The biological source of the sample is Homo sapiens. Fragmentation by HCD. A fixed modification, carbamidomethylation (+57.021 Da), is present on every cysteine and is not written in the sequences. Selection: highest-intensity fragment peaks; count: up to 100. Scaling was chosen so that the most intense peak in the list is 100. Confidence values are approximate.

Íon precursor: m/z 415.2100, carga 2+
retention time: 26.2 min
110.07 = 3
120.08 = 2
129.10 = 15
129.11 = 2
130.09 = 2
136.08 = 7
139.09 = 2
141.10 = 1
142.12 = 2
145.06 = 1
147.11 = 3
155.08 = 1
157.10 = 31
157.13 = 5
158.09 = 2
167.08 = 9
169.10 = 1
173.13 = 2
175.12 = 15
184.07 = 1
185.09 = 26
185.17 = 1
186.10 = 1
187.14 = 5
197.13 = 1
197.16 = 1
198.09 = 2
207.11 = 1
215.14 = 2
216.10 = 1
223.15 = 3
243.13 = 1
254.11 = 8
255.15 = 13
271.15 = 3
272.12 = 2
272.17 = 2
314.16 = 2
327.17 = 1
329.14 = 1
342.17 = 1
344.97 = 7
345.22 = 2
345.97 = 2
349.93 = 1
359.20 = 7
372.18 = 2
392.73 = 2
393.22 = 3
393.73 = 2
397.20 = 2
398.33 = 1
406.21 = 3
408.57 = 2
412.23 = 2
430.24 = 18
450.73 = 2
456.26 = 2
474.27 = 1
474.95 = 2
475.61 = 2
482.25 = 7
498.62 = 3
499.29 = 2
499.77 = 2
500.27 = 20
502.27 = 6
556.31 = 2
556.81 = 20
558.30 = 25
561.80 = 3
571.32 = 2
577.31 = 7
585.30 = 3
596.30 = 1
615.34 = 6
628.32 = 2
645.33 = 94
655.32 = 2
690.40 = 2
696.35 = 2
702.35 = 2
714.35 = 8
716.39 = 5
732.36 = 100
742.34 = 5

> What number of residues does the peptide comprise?
Peptide length = 9 residues.

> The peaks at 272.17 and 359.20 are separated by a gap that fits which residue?
Here the gap is 87.03, a match for serine (S) with its residue mass of 87.03.

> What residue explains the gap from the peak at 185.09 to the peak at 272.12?
Observed 87.03, residue mass 87.03, matched to serine (S).

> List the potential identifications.
PSSGAASPR (confident)

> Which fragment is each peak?
732.36 is y8, 645.33 is y7, 157.10 is a2, 185.09 is b2, 558.30 is y6, 430.24 is y4, 175.12 is y1, 255.15 is y2-NH3, 167.08 is b2-H2O, 714.35 is y8-H2O, 254.11 is b3-H2O, 359.20 is y3, 406.21 is p-H2O++, 272.17 is y2, 314.16 is y7-H2O++, 198.09 is internal SGA-H2O, 158.09 is y1-NH3, 272.12 is b3, 412.23 is y4-H2O, 329.14 is b4, 207.11 is y4-NH3++, 216.10 is internal SGA, 145.06 is internal SG, 186.10 is b2 iso1

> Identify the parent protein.
SLAIN motif-containing protein 2 (SLAIN2, Q9P270), residues 57 to 65.

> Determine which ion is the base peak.
The signal at m/z 732.36 corresponds to y8, namely the last 8 residues (SSGAASPR), charge 1+.

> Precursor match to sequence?
With a calculated m/z of 415.2118, the error comes to -4.3 ppm.

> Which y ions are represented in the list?
y1, y2, y3, y4, y6, y7 and y8.